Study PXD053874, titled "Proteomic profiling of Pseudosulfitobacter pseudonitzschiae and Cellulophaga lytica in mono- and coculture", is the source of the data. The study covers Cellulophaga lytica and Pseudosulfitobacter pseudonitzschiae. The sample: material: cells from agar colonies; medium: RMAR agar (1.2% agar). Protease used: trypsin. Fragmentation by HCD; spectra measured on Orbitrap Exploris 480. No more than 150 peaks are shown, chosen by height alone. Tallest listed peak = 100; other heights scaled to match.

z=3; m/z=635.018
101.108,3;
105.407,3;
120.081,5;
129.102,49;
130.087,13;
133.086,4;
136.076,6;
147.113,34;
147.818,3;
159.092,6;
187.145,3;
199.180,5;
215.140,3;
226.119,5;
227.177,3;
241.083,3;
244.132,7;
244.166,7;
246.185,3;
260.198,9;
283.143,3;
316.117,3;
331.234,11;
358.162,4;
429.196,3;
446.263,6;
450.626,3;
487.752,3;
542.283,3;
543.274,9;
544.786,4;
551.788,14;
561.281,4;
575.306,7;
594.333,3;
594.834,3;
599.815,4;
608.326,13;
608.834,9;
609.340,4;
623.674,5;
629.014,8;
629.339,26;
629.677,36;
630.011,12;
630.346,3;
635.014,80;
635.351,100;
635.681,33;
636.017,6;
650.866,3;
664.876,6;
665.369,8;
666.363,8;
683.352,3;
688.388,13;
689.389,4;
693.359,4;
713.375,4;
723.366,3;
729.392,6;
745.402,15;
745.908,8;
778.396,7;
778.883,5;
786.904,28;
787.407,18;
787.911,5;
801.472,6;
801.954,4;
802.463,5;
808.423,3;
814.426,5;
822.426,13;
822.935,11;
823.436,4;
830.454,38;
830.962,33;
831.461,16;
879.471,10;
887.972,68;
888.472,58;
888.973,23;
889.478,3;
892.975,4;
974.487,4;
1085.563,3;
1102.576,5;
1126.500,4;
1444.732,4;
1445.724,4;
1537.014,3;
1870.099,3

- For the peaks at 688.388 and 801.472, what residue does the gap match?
  Subtraction gives 113.084, which matches the residue mass of leucine or isoleucine (L/I) (113.084).

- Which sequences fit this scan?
  KDGLFREGAQILEDALK - 99%

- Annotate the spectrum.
  101.108 (a1); 120.081 (immonium F); 129.102 (y1-H2O); 130.087 (y1-NH3); 147.113 (y1); 199.180 (internal-IL-CO); 226.119 (b2-H2O); 227.177 (internal-IL); 244.132 (b2); 260.198 (y2); 283.143 (b3-H2O); 316.117 (internal-EDA); 331.234 (y3); 358.162 (internal-LED); 429.196 (internal-LEDA); 446.263 (y4); 487.752 (b9 2+); 543.274 (b10-NH3 2+); 551.788 (b10 2+); 575.306 (y5); 599.815 (b11-NH3 2+); 608.326 (b11 2+); 608.834 (b11 2+ isotope); 609.340 (b11 2+ 2nd isotope); 629.014 (precursor-H2O 3+); 629.339 (precursor-NH3 3+); 629.677 (precursor-NH3 3+ isotope); 630.011 (precursor-NH3 3+ 2nd isotope); 630.346 (precursor-NH3 3+ 3rd isotope); 635.014 (precursor 3+); 635.351 (precursor 3+ isotope); 635.681 (precursor 3+ 2nd isotope); 636.017 (precursor 3+ 3rd isotope); 664.876 (b12 2+); 688.388 (y6); 689.389 (y6 isotope); 729.392 (b13 2+); 745.402 (y13 2+); 745.908 (y13 2+ isotope); 778.396 (b14-NH3 2+); 786.904 (b14 2+); 787.407 (b14 2+ isotope); 787.911 (b14 2+ 2nd isotope); 801.472 (y7); 801.954 (y14 2+); 802.463 (y14 2+ isotope); 822.426 (b15 2+); 822.935 (b15 2+ isotope); 823.436 (b15 2+ 2nd isotope); 830.454 (y15 2+); 830.962 (y15 2+ isotope); 831.461 (y15 2+ 2nd isotope); 879.471 (y16-NH3 2+); 887.972 (y16 2+); 888.472 (y16 2+ isotope); 888.973 (y16 2+ 2nd isotope); 889.478 (y16 2+ 3rd isotope); 1102.576 (b10)

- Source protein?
  Tetratricopeptide TPR_1 repeat-containing protein (Celly_2415, F0RHG6, Cellulophaga lytica), residues 371 to 387.

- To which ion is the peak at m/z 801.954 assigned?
  Identity of m/z 801.954: y14 2+ - the last 14 residues (LFREGAQILEDALK), charge 2+.

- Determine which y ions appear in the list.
  y1, y2, y3, y4, y5, y6, y7, y13, y14, y15 and y16.